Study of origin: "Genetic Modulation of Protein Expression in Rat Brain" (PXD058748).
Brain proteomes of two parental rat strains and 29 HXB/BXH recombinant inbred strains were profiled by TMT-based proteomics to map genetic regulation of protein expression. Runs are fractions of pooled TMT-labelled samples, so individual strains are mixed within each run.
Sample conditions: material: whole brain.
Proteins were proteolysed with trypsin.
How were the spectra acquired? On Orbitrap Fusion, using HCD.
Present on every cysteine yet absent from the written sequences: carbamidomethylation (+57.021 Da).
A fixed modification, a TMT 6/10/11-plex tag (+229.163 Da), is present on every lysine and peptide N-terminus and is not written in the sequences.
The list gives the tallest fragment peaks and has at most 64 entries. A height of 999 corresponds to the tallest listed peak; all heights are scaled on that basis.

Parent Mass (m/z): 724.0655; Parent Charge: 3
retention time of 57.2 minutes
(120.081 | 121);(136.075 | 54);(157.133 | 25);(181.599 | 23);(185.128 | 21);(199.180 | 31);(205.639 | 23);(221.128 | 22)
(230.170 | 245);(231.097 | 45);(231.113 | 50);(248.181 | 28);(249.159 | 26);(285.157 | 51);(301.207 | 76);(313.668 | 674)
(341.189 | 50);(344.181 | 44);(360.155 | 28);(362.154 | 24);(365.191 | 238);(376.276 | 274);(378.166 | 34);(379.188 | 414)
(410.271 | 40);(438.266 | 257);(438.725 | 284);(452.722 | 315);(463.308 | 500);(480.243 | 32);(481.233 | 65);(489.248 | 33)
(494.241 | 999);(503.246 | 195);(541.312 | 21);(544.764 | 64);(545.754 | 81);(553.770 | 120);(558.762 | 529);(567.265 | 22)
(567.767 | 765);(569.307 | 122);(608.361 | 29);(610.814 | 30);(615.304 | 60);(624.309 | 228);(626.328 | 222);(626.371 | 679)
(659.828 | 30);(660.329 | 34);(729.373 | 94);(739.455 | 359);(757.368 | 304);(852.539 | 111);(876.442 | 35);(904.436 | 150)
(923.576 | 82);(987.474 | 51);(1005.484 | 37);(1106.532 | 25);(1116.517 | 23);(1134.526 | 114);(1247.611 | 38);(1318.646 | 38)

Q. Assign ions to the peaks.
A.
376.276: y1
463.308: y2
626.371: y3
739.455: y4
852.539: y5
923.576: y6
301.207: b1
438.266: b2
569.307: b3
285.157: b3^2
626.328: b4
313.668: b4^2
757.368: b5
379.188: b5^2
904.436: b6
452.722: b6^2
1005.484: b7
503.246: b7^2
1134.526: b8
567.767: b8^2
1247.611: b9
624.309: b9^2
1318.646: b10
659.828: b10^2
608.361: y3-H2O
987.474: b7-H2O
494.241: b7-H2O^2
1116.517: b8-H2O
558.762: b8-H2O^2
615.304: b9-H2O^2
410.271: a2
541.312: a3
729.373: a5
876.442: a6
1106.532: a8
157.133: internal LA-CO
185.128: internal LA
231.097: internal TE
344.181: internal TEL
360.155: internal FTE-H2O
378.166: internal FTE
120.081: F immonium
136.075: Y immonium
230.170: cleaved tag
660.329: b10^2 M+1

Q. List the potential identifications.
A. AHMGMFTELAILYSK (prob. 99%)

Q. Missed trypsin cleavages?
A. No site was missed.

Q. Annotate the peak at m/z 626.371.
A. The signal at m/z 626.371 corresponds to y3, namely the last 3 residues (YSK), charge 1+.

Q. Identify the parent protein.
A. Clathrin heavy chain 1 (Cltc, P11442), residues 1312 to 1326.